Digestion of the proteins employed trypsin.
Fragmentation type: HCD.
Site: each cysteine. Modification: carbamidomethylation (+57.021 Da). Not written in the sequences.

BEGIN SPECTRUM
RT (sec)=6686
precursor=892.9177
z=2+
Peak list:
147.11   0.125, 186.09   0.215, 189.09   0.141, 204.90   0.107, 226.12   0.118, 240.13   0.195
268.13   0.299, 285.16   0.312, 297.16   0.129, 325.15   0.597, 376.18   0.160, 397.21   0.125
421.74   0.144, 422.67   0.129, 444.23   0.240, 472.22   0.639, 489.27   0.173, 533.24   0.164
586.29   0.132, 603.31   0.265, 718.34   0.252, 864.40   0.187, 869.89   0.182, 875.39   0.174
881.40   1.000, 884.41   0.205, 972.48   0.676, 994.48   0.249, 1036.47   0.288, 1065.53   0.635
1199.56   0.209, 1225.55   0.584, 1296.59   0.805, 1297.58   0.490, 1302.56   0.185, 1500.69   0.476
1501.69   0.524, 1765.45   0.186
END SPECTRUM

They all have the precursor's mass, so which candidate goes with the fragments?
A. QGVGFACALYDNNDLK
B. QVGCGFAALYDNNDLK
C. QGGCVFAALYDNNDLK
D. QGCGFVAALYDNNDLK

Option A.

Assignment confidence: 0.99
Fragment annotation: {"147.11": "y1+", "186.09": "b2+", "268.13": "b3-NH3+", "285.16": "b3+", "325.15": "b4-NH3+", "472.22": "b5-NH3+", "489.27": "y4+", "586.29": "y5-NH3+", "603.31": "y5+", "718.34": "y6+", "881.40": "y7+", "884.41": "parent-NH3++", "994.48": "y8+", "1065.53": "y9+", "1225.55": "y10+", "1296.59": "b12+", "1500.69": "y13+", "1501.69": "y13+ isotope"}